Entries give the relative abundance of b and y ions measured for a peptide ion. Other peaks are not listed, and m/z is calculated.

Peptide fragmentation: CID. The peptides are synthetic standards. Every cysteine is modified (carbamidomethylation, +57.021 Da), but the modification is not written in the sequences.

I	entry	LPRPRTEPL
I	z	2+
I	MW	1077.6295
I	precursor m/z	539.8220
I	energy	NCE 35
m/z  intensity  Ion
211.1441  1  b2
229.1547  16  y2
308.1767  1  y5++
310.7032  7  b5++
358.1973  1  y3
361.2270  7  b6++
367.2452  4  b3
425.7483  92  b7++
434.7536  15  y7++
459.2449  1  y4
464.2980  1  b4
483.2800  100  y8++
615.3461  1  y5
620.3991  2  b5
712.3988  21  y6
721.4468  1  b6
850.4894  1  b7
868.4999  1  y7
947.5421  1  b8
965.5527  1  y8

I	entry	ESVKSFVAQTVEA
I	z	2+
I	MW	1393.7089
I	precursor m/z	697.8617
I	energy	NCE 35
m/z  intensity  Ion
217.0819  1  b2
219.0975  8  y2
316.1503  2  b3
318.1660  6  y3
389.2107  3  b7++
419.2137  15  y4
444.2453  5  b4
488.7585  6  b9++
531.2773  18  b5
539.2824  22  b10++
540.2902  5  y10++
547.2722  23  y5
588.8166  25  b11++
589.8244  17  y11++
618.3093  47  y6
633.3405  7  y12++
653.3379  100  b12++
678.3457  15  b6
717.3777  5  y7
777.4141  40  b7
848.4512  26  b8
864.4462  4  y8
951.4782  9  y9
976.5098  37  b9
1077.5575  16  b10
1079.5731  5  y10
1176.6259  55  b11
1178.6416  6  y11
1265.6736  1  y12
1305.6685  1  b12

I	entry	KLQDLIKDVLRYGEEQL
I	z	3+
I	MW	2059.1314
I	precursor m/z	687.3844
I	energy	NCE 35
m/z  intensity  Ion
242.1863  7  b2
243.1396  7  b4++
260.1605  4  y2
299.6816  1  b5++
356.2236  1  b6++
370.2449  2  b3
389.2031  2  y3
420.2711  1  b7++
447.7194  1  y7++
485.2718  14  b4
553.7957  2  y9++
575.2672  3  y5
583.8608  5  b10++
598.3559  11  b5
611.3091  2  y10++
661.9114  27  b11++
675.3566  7  y11++
711.4399  29  b6
731.8986  3  y12++
738.3304  12  y6
743.4431  12  b12++
771.9537  15  b13++
788.4407  22  y13++
836.4750  38  b14++
839.5349  8  b7
845.9542  5  y14++
894.4316  14  y7
900.9963  100  b15++
909.9835  29  y15++
954.5618  4  b8
966.5255  50  y16++
1007.5156  14  y8
1053.6302  1  b9
1106.5841  7  y9
1166.7144  1  b10
1221.6110  7  y10
1322.8154  1  b11
1349.7059  1  y11
1462.7900  1  y12
1485.8788  1  b12
1542.9003  1  b13
1575.8740  1  y13
1671.9429  1  b14
1690.9010  1  y14
1800.9855  1  b15

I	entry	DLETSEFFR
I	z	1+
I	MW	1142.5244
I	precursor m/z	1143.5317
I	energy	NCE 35
m/z  intensity  Ion
322.1874  1  y2
358.1609  1  b3
459.2086  1  b4
469.2558  8  y3
546.2406  1  b5
598.2984  1  y4
675.2832  1  b6
685.3304  3  y5
786.3781  31  y6
822.3516  2  b7
915.4207  4  y7
969.4200  1  b8
1028.5048  100  y8

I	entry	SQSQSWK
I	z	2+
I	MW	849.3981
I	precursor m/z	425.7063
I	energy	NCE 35
m/z  intensity  Ion
147.1128  10  y1
216.0979  37  b2
274.6450  2  y4++
303.1299  4  b3
318.1610  6  y5++
333.1921  9  y2
382.1903  7  y6++
420.2242  8  y3
431.1885  2  b4
518.2205  9  b5
548.2827  10  y4
635.3148  100  y5
704.2998  12  b6
763.3734  1  y6

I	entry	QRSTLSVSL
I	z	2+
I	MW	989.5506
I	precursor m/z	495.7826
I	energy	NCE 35
m/z  intensity  Ion
132.1019  1  y1
219.1339  75  y2
237.1270  1  b4++
285.1670  2  b2
318.2024  6  y3
337.1850  1  b6++
372.1990  3  b3
386.7192  24  b7++
405.2344  28  y4
430.2352  80  b8++
431.7533  1  y8++
473.2467  8  b4
518.3184  3  y5
586.3307  17  b5
619.3661  1  y6
673.3628  14  b6
706.3981  2  y7
772.4312  100  b7
859.4632  10  b8
862.4993  1  y8

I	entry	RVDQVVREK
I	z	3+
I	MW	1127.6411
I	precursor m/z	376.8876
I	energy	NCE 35
m/z  intensity  Ion
147.1128  6  y1
186.1055  1  b3++
216.6319  1  y3++
250.1348  2  b4++
256.1768  2  b2
266.1661  4  y4++
276.1554  1  y2
299.6690  1  b5++
315.7003  3  y5++
349.2032  1  b6++
371.2037  100  b3
427.2538  5  b7++
432.2565  8  y3
437.2431  1  y7++
486.7773  1  y8++
491.7751  33  b8++
499.2623  26  b4
531.3250  25  y4
598.3307  5  b5
630.3933  4  y5
697.3992  1  b6
758.4519  1  y6
853.5002  1  b7
873.4789  1  y7

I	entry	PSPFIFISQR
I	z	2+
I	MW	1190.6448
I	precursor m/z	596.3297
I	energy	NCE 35
m/z  intensity  Ion
175.1190  1  y1
185.0921  3  b2
282.1448  1  b3
303.1775  2  y2
382.2267  1  y6++
390.2096  11  y3
429.2133  3  b4
455.7609  1  y7++
503.2936  8  y4
504.2873  100  y8++
542.2973  10  b5
547.8033  8  y9++
650.3621  24  y5
689.3657  5  b6
763.4461  12  y6
802.4498  6  b7
889.4818  1  b8
910.5145  4  y7
1007.5673  37  y8
1017.5404  1  b9
1094.5994  2  y9

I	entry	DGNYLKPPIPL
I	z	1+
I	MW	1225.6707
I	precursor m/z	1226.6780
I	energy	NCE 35
m/z  intensity  Ion
342.2387  1  y3
439.2915  1  y4
450.1619  6  b4
536.3442  100  y5
563.2460  18  b5
664.4392  11  y6
691.3409  4  b6
777.5233  2  y7
788.3937  7  b7
885.4465  1  b8
940.5866  2  y8
998.5306  58  b9
1054.6295  1  y9
1095.5834  9  b10
1111.6510  32  y10

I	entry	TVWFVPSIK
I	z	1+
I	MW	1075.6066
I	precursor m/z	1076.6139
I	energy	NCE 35
m/z  intensity  Ion
347.2289  2  y3
387.2027  6  b3
444.2816  100  y4
534.2711  19  b4
543.3501  9  y5
633.3395  17  b5
690.4185  12  y6
730.3923  4  b6
817.4243  2  b7
876.4978  19  y7
930.5084  6  b8
975.5662  2  y8